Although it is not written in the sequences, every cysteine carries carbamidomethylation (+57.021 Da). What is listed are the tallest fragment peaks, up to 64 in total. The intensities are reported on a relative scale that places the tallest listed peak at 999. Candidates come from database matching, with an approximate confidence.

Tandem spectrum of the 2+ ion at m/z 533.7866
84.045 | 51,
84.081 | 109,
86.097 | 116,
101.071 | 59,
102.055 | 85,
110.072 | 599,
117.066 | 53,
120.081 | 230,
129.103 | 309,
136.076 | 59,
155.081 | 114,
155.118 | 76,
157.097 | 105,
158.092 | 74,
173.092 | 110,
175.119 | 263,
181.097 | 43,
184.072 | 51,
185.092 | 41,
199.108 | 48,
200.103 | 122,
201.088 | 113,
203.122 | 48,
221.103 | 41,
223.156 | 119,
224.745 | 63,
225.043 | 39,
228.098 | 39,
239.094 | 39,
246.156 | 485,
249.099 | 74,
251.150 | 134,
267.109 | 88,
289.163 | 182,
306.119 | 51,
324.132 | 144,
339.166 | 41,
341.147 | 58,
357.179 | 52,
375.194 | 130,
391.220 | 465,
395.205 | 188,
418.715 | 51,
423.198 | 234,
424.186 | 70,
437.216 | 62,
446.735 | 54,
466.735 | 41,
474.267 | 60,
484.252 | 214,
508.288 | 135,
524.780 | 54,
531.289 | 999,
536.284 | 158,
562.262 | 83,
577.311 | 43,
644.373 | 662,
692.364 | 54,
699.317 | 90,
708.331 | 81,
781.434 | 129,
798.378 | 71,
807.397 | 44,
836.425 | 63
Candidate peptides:
- VGEHLGVEAR [almost certain]
Precursor error: +1.8 ppm; Explained intensity: 73%; Cleavages seen: 8 of 9; Order not shown by the fragments: V7-E8
Explained peaks: 531.289 y5, 644.373 y6, 110.072 imm H, 246.156 y2, 391.220 y7++, 129.103 a2, 175.119 y1, 423.198 b4, 484.252 y9++, 395.205 a4, 536.284 b5, 324.132 int GEH, 508.288 a5, 251.150 int HL, 781.434 y7, 223.156 int HL-CO, 86.097 imm L/I, 201.088 int EA, 173.092 int EA-CO, 157.097 b2, 267.109 int EH, 102.055 imm E, 158.092 y1-NH3, 249.099 int EH-H2O, 437.216 int GEHL, 474.267 y4, 446.735 b9++, 524.780 parent-H2O++, 357.179 int GVEA, 306.119 int GEH-H2O, 84.045 imm E-H2O

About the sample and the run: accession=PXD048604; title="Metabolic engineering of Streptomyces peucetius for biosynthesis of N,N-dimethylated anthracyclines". Organism(s): Streptomyces peucetius subsp. caesius. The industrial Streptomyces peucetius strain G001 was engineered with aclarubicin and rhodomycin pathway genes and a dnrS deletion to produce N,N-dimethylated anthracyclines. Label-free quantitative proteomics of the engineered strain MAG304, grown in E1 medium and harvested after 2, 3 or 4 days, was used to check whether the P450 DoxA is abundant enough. The protease here was trypsin. The fragmentation method was HCD, and the measurements were made on Q Exactive HF.